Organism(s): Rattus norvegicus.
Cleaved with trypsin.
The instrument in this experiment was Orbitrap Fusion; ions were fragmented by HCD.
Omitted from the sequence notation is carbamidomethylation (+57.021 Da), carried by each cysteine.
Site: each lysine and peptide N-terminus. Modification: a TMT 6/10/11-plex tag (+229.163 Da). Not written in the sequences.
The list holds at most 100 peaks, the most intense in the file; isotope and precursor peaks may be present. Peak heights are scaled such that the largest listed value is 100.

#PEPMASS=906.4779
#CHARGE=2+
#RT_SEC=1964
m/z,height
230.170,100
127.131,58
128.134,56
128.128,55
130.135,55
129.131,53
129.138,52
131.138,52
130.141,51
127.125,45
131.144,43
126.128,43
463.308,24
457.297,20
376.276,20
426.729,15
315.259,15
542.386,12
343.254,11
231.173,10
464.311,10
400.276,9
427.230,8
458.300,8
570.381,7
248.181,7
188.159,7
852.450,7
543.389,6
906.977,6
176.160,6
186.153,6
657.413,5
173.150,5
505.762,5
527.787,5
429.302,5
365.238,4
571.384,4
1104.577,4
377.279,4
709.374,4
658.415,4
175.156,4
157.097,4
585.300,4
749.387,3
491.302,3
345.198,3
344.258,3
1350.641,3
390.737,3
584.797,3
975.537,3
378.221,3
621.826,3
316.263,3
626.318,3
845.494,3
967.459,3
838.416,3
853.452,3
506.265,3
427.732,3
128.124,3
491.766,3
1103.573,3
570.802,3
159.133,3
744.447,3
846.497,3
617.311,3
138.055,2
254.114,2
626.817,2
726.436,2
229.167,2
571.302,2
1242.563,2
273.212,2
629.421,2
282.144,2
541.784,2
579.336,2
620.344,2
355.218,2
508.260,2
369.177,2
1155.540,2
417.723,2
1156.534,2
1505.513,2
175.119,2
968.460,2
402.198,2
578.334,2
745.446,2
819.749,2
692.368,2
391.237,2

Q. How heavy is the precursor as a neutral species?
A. In daltons, 1810.941, from (m/z − 1.00728) × 2.

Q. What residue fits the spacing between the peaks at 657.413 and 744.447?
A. A residue mass of 87.032, that of serine (S), matches the observed gap of 87.034.

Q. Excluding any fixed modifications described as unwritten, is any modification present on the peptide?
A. None to report.

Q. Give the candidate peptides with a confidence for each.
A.
#1 LGGISSTEEMDSK - 0.99

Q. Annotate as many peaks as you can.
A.
  126.128 reporter ion
  127.125 reporter ion
  127.131 reporter ion
  128.124 reporter ion
  128.128 reporter ion
  128.134 reporter ion
  129.131 reporter ion
  129.138 reporter ion
  130.135 reporter ion
  130.141 reporter ion
  131.138 reporter ion
  131.144 reporter ion
  230.170 whole tag
  231.173 whole tag isotope
  315.259 a1
  316.263 a1 isotope
  343.254 b1
  344.258 b1 isotope
  376.276 y1
  377.279 y1 isotope
  400.276 b2
  429.302 a3
  457.297 b3
  458.300 b3 isotope
  463.308 y2
  464.311 y2 isotope
  542.386 a4
  543.389 a4 isotope
  570.381 b4
  571.384 b4 isotope
  578.334 y3
  629.421 a5
  657.413 b5
  658.415 b5 isotope
  709.374 y4
  726.436 b6-18
  744.447 b6
  745.446 b6 isotope
  838.416 y5
  845.494 b7
  846.497 b7 isotope
  967.459 y6
  968.460 y6 isotope
  1103.573 b9
  1155.540 y8
  1156.534 y8 isotope
  1242.563 y9

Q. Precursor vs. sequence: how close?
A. Theory gives m/z 906.4767; the error is then +1.3 ppm.

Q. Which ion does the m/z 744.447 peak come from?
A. Identity of m/z 744.447: b6 - the first 6 residues (LGGISS), charge 1+.

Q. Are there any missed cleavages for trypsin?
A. None were missed.

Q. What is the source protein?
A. E3 ubiquitin-protein ligase BRE1B (Rnf40, Q8CJB9), residues 38 to 50.